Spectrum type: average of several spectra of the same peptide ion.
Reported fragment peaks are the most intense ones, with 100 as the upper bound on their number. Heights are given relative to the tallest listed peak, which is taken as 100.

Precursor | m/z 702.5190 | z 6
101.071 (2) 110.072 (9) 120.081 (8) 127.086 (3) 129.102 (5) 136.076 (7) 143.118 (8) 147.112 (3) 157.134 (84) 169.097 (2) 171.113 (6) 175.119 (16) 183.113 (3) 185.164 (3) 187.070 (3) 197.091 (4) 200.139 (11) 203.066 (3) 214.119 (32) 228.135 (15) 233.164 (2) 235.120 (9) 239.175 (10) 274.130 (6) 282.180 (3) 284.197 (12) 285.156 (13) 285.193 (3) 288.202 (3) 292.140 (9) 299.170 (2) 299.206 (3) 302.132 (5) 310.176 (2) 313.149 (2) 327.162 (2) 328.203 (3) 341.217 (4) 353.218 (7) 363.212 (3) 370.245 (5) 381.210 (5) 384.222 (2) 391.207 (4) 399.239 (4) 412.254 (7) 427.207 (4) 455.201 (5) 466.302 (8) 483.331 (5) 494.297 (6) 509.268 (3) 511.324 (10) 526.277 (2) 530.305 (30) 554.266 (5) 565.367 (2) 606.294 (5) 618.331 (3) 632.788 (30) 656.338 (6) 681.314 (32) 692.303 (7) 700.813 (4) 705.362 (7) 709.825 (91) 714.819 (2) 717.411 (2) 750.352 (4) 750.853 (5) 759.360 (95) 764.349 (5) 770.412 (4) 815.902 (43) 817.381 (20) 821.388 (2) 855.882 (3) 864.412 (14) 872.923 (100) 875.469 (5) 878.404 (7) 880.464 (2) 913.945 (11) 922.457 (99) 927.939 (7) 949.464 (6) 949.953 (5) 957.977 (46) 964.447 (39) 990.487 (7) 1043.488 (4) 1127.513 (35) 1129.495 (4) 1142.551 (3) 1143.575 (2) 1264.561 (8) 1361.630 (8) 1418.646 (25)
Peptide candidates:
- YGAGSSVN[Deamidated]GVIDTRYGALM[Oxidation]PRLAVNLVGPHYFDGDNQLR (0.85)
Mods: deamidation on N8 and oxidation on M19
Chemical formula: C185H285N53O58S
Theoretical neutral mass: 4209.0702 Da
Intensity explained: 75%
Fragment ions:
m/z 101.071: immonium Q
m/z 110.072: immonium H
m/z 120.081: immonium F
m/z 136.076: immonium Y
m/z 143.118: AV-CO internal
m/z 171.113: AV internal
m/z 175.119: y1
m/z 200.139: NL-CO internal
m/z 214.119: VN internal
m/z 228.135: NL internal
m/z 235.120: PH internal
m/z 284.197: LAV internal
m/z 285.156: AVN internal
m/z 288.202: y2
m/z 292.140: GPH internal
m/z 302.132: SVN[Deamidated] internal
m/z 384.222: NLVG internal
m/z 391.207: VGPH internal
m/z 399.239: y3-NH3
m/z 455.201: GPHY internal
m/z 530.305: y4
m/z 632.788: y10²⁺
m/z 681.314: y11²⁺
m/z 709.825: y12²⁺
m/z 750.352: y13-H2O²⁺
m/z 750.853: y13-NH3²⁺
m/z 759.360: y13²⁺
m/z 815.902: y14²⁺
m/z 817.381: y7
m/z 864.412: y15-NH3²⁺
m/z 872.923: y15²⁺
m/z 913.945: y16-NH3²⁺
m/z 922.457: y16²⁺
m/z 949.464: y17-NH3²⁺
m/z 949.953: y17-NH3²⁺ 13C
m/z 957.977: y17²⁺
m/z 964.447: y8
m/z 1127.513: y9
m/z 1264.561: y10
m/z 1361.630: y11
m/z 1418.646: y12

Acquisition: The sample analysed here came from Escherichia coli. For these spectra the fragmentation method was HCD.